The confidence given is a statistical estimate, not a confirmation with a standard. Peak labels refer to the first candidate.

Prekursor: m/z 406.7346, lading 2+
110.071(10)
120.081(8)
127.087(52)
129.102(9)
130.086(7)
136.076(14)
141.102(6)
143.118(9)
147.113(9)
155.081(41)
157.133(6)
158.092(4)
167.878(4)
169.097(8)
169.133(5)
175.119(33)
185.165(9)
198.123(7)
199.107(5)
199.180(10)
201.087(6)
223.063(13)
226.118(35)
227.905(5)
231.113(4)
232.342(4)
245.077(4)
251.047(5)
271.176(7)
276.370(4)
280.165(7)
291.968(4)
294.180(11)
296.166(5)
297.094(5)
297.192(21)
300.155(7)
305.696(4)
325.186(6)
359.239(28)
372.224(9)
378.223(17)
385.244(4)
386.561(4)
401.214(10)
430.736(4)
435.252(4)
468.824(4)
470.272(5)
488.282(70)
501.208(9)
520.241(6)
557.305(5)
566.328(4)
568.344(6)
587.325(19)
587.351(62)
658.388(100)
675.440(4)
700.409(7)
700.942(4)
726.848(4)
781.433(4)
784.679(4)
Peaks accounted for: y1 175.119, y3 359.239, y4 488.282, y5 587.351, y5++ 294.180, y6 658.388, y7++ 378.223, b2 155.081, b3 226.118, b4 325.186, y1-NH3 158.092, y2-NH3 271.176, y4-H2O 470.272, a2 127.087, a3 198.123, a4 297.192, internal-PA-CO 141.102, internal-PA 169.097, internal-EA 201.087, internal-AVE 300.155
Assignment: GPAVEALR
P(correct): 99%
Other possibilities: none close
Molecular formula: C35H61N11O11 | Monoisotopic mass: 811.4552 Da | Mass error: -0.7 ppm | Bond coverage: 6 of 7 | Protein: Uncharacterized protein (CHLRE_16g677000v5, A0A2K3CVB0) | Taxon: Chlamydomonas reinhardtii | Residues whose order the peaks leave open: A6-L7

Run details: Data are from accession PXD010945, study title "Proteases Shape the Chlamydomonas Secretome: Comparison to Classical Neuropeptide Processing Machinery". This one is from Chlamydomonas reinhardtii. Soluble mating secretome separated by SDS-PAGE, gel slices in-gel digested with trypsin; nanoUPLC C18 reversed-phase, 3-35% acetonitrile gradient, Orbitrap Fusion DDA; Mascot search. The sample: material: soluble secretome of mating gametes; extract: SDS-PAGE gel slice, tryptic digest. Proteins were subjected to digestion with trypsin. Instrument of acquisition: Orbitrap Fusion.